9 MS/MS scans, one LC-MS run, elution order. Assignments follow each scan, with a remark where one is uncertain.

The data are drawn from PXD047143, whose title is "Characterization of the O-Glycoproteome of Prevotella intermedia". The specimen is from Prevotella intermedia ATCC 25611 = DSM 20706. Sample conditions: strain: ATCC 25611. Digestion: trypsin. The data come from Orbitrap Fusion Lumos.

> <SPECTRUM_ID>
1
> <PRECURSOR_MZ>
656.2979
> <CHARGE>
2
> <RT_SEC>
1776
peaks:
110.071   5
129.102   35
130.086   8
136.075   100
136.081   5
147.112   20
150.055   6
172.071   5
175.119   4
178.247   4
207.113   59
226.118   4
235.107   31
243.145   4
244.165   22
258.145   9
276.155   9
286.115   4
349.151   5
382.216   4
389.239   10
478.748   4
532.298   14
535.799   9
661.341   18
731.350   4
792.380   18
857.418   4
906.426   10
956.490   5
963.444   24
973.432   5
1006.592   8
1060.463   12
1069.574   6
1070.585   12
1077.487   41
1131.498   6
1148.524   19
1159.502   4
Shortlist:
  YANGNMEE[Methyl]LEK | very likely, 85%
Marked peaks:
ion	m/z
y1-H2O	129.10
y1-NH3	130.09
Y immonium	136.08
y1	147.11
int. NG	172.07
a2	207.11
b2	235.11
y2-H2O	258.15
y2	276.16
int. NGN	286.12
b3	349.15
y3	389.24
y4	532.30
y5	661.34
y6	792.38
y7	906.43
y8	963.44
y9-NH3	1060.46
y9	1077.49
y10-NH3	1131.50
y10	1148.52

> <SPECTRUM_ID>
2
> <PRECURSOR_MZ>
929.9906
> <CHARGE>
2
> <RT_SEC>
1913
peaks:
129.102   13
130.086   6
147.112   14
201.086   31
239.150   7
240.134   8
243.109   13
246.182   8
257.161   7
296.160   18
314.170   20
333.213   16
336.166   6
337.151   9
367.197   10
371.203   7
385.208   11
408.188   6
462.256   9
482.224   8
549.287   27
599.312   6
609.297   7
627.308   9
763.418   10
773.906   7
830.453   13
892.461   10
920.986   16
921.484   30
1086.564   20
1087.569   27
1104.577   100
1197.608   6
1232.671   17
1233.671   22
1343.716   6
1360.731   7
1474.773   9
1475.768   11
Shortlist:
  EALANQKP[Oxidation]VETISESVK | likely, 75%
Marked peaks:
ion	m/z
y1-H2O	129.10
y1-NH3	130.09
y1	147.11
b2	201.09
int. NQ	243.11
y2	246.18
int. QK	257.16
b3-H2O	296.16
b3	314.17
y3	333.21
b4-H2O	367.20
int. NQK	371.20
b4	385.21
y4	462.26
b5-NH3	482.22
y5	549.29
b11++	599.31
b6-H2O	609.30
b6	627.31
y7	763.42
y8	892.46
precursor-H2O++	920.99
precursor-NH3++	921.48
y10-H2O	1086.56
y10-H2O isotope	1087.57
y10	1104.58
b11	1197.61
y11	1232.67
y11 isotope	1233.67
y12	1360.73
y13	1474.77
y13 isotope	1475.77

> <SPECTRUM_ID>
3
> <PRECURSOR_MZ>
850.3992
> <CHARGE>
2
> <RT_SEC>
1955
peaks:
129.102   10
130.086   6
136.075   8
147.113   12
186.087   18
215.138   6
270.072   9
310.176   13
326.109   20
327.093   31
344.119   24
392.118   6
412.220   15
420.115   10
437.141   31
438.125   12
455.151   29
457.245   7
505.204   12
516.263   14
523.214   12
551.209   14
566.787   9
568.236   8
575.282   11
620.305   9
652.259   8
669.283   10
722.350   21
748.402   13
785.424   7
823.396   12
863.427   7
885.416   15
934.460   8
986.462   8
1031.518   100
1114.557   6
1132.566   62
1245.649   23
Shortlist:
  N[Ammonia-loss]GDGQITPADKYFYK | toss-up, 45%
  NGDGQ[Ammonia-loss]ITPADKYFYK | long shot, 25%
Marked peaks (first sequence):
ion	m/z
y1-H2O	129.10
y1-NH3	130.09
Y immonium	136.08
y1	147.11
int. GQ	186.09
int. IT	215.14
b3	270.07
y2	310.18
b4	327.09
int. PADK	412.22
b5-H2O	437.14
b5-NH3	438.13
b5	455.15
y3	457.25
y8++	516.26
b6-NH3	551.21
y9++	566.79
b6	568.24
int. PADKY	575.28
y4	620.31
b7-NH3	652.26
b7	669.28
int. PADKYF	722.35
y5	748.40
y6	863.43
y7	934.46
y8	1031.52
y9-H2O	1114.56
y9	1132.57
y10	1245.65

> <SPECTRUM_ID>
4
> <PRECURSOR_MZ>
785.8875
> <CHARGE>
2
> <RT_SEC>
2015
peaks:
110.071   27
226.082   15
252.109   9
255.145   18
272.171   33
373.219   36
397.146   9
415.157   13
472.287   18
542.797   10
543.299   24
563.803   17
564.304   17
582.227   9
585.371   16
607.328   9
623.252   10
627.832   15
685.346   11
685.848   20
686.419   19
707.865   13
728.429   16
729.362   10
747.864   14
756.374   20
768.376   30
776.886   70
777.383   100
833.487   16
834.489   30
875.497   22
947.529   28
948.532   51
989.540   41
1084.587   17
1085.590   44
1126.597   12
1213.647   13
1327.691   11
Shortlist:
  [Carbamyl]-NSNGAHNFTIVTPR | toss-up, 40%
Marked peaks:
ion	m/z
H immonium	110.07
int. HN	252.11
y2-NH3	255.15
y2	272.17
y3	373.22
y4	472.29
y9++	542.80
y5	585.37
y6	686.42
precursor-H2O++	776.89
precursor-H2O++ isotope	777.38
y7	833.49
y8	947.53
y9	1084.59

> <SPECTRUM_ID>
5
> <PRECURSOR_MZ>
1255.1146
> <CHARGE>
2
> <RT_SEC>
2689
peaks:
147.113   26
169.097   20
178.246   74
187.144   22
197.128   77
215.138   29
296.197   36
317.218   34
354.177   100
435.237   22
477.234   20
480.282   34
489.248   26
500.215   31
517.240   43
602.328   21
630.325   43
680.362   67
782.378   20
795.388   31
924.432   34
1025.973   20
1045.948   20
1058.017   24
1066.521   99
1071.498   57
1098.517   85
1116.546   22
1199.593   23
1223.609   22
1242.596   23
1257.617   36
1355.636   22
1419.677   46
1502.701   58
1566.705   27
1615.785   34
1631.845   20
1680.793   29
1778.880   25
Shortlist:
  ITVPAGQYIM[Oxidation]YGKFEDGE[Methyl]YGIK | very likely, 85%
Marked peaks:
ion	m/z
y1	147.11
int. PA	169.10
a2	187.14
b2-H2O	197.13
b2	215.14
b3-H2O	296.20
y3	317.22
int. PAGQ	354.18
int. E[Methyl]YGI	477.23
y4	480.28
int. PAGQY	517.24
int. PAGQYI	630.33
y6	680.36
y7	795.39
y8	924.43
y19-CH4SO++	1066.52
y9	1071.50
y19++	1098.52
y10	1199.59
y12	1419.68
y13	1566.71

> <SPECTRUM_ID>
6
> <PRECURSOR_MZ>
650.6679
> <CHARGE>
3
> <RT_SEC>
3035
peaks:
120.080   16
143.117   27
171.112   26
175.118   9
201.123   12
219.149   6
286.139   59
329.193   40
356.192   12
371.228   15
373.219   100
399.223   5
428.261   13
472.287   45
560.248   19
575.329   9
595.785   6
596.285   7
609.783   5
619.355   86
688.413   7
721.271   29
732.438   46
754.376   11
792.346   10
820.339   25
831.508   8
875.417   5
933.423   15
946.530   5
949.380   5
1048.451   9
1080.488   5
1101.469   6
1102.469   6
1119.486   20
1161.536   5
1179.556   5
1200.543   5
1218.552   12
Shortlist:
  VADIPLQNEDVLFVPTR plus an aluminium ion in place of three protons (+23.958 Da), site not determined | very likely, 90%
Marked peaks:
ion	m/z
F immonium	120.08
a2	143.12
b2	171.11
y1	175.12
b3	286.14
y3-NH3	356.19
a4	371.23
y3	373.22
b4	399.22
y4	472.29
y5	619.36
int. PLQNE[Cation:Al]D	721.27
y6	732.44
y7	831.51
y8	946.53
b10-H2O	1101.47
b10-NH3	1102.47
b10	1119.49
b11-H2O	1200.54
b11	1218.55

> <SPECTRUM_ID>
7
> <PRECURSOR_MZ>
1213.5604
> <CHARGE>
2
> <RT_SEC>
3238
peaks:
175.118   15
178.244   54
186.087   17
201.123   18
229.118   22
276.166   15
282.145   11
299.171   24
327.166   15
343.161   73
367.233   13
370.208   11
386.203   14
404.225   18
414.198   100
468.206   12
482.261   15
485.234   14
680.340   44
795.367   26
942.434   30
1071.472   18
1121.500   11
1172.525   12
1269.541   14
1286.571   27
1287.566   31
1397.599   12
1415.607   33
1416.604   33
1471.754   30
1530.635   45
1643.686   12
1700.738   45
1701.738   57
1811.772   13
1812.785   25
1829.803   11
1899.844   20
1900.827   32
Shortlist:
  DLNALAQGLDENTEFDM[Dioxidation]LQTR | very likely, 85%
Marked peaks:
ion	m/z
y1	175.12
int. NA	186.09
a2	201.12
b2	229.12
y2	276.17
int. LNA	299.17
b3	343.16
int. NALA	370.21
a4	386.20
y3	404.23
b4	414.20
y5	680.34
y6	795.37
y7	942.43
y8	1071.47
y9	1172.53
y10-NH3	1269.54
y10	1286.57
y10 isotope	1287.57
y11-H2O	1397.60
y11	1415.61
y11 isotope	1416.60
y12	1530.64
y14	1700.74
y14 isotope	1701.74
y15-NH3	1811.77
y15-NH3 isotope	1812.79
y16	1899.84

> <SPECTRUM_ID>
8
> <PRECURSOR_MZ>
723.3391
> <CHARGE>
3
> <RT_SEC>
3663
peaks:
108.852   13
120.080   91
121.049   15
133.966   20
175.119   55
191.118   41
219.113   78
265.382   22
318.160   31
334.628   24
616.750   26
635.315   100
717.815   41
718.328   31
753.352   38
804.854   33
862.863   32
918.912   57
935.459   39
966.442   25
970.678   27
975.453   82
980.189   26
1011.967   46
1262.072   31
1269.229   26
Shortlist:
  FALLDMEYVLSNVPAYER, carrying a calcium ion in place of two protons (+37.947 Da) at an undetermined site | toss-up, 40%
Marked peaks:
ion	m/z
F immonium	120.08
y1	175.12
a2	191.12
b2	219.11
y5++	318.16
y5	635.32
y13++	804.85
y15++	918.91
y8	935.46
y16-H2O++	966.44
y16++	975.45

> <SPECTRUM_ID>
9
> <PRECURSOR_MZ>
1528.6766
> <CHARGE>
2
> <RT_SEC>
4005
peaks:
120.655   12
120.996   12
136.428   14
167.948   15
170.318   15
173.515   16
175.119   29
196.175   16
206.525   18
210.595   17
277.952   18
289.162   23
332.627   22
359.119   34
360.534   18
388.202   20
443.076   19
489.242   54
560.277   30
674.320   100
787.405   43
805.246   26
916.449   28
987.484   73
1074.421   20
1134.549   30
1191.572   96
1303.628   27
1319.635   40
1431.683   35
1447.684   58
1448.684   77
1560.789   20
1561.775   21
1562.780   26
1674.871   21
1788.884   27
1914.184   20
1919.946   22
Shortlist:
  DNEVNDM[Oxidation]MATMN[Deamidated]LIQQGFAEINAAENR | long shot, 30%
  DNEVNDM[Oxidation]MATMNLIQ[Deamidated]QGFAEINAAENR | long shot, 30%
  DNEVNDMM[Oxidation]ATMNLIQ[Deamidated]QGFAEINAAENR | long shot, 30%
Marked peaks (first sequence):
ion	m/z
y1	175.12
y2	289.16
b3	359.12
y4	489.24
y5	560.28
y6	674.32
y7	787.41
y8	916.45
y9	987.48
y10	1134.55
y11	1191.57
y12	1319.64
y13	1447.68
y13 isotope	1448.68
y14	1560.79
y16	1788.88
y17	1919.95